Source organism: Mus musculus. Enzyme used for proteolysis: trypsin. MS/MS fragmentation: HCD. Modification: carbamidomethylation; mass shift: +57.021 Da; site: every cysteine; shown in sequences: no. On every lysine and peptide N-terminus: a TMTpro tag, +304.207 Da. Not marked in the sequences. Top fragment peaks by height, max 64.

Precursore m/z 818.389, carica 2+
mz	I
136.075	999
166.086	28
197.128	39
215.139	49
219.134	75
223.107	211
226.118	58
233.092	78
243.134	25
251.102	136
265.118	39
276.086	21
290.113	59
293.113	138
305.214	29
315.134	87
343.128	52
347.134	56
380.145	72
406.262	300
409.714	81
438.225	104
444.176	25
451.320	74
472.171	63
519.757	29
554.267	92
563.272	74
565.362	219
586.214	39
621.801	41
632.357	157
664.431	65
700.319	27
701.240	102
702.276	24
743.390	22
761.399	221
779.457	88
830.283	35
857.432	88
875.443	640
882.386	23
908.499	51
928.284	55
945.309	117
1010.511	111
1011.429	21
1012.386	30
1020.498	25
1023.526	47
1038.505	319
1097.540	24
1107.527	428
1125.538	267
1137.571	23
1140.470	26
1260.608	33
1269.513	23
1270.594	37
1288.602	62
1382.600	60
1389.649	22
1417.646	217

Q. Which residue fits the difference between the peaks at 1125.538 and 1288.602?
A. Delta = 163.064; match: tyrosine (Y) (residue mass 163.063).

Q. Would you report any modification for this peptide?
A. No modifications to list.

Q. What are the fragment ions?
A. imm. Y at 136.075, EI-CO internal at 215.139, y2 at 219.134, YS-CO internal at 223.107, YS-H2O internal at 233.092, EI internal at 243.134, YS internal at 251.102, YE-CO internal at 265.118, YE internal at 293.113, cleaved tag at 305.214, SYE internal at 380.145, b1 at 406.262, b3 at 632.357, b4-H2O at 743.390, b4 at 761.399, b6-H2O at 857.432, b6 at 875.443, a7 at 1010.511, b7-H2O at 1020.498, b7 at 1038.505, a8 at 1097.540, b8-H2O at 1107.527, b8 at 1125.538, a9 at 1260.608, b9-H2O at 1270.594, b9 at 1288.602, a10 at 1389.649, b10 at 1417.646

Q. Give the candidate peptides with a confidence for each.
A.
#1 TPEEGGYSYEIS: 99%

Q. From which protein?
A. Microtubule-associated protein 1B (Map1b, P14873), residues 1945 to 1956.

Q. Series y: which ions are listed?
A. y2.